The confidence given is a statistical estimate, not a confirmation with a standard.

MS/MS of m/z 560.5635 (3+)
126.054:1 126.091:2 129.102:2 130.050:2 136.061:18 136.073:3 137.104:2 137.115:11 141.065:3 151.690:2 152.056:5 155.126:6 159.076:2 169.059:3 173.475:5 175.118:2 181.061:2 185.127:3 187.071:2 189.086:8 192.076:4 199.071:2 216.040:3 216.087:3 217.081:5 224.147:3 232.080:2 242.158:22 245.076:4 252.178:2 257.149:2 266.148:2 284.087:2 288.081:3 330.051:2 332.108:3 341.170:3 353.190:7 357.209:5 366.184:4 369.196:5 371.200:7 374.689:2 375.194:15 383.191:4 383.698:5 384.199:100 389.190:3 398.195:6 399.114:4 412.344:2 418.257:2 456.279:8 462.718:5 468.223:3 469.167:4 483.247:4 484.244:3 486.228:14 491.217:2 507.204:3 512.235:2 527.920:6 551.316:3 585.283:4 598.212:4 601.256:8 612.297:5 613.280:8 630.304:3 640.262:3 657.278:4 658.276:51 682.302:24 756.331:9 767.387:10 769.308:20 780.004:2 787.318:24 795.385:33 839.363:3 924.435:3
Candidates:
1) SER(+10)TES(ph)LEGDDESK(+8) (98%)
Molecular formula: C49[13C]12H101N12[15N]6O34P
Calculated mass: 1678.6690 Da
Mass error: -0.2 ppm
Backbone bonds with an ion: 11 of 13
Taxon: Homo sapiens
Observed mass: 1678.669 Da
Peak labels: 137.115: y1-H2O+ | 155.126: y1+ | 159.076: internal EG-CO | 169.059: internal EG-H2O | 187.071: internal EG | 189.086: a2+ | 199.071: b2-H2O+ | 217.081: b2+ | 224.147: y2-H2O+ | 242.158: y2+ | 245.076: internal DE | 288.081: internal GDD | 332.108: internal DES | 353.190: y3-H2O+ | 371.200: y3+ | 383.191: b3+ | 398.195: b7-H3PO4++ | 462.718: b8-H3PO4++ | 468.223: y4-H2O+ | 484.244: b4+ | 486.228: y4+ | 585.283: a5+ | 601.256: y5+ | 613.280: b5+ | 640.262: y6-H2O+ | 658.276: y6+ | 682.302: b6-H3PO4+ | 769.308: y7-H2O+ | 787.318: y7+ | 795.385: b7-H3PO4+ | 924.435: b8-H3PO4+

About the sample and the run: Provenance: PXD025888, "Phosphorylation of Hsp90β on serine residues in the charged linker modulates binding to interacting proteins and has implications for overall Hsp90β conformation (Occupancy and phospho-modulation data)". Organism of origin: Homo sapiens. The instrument used was Orbitrap Fusion.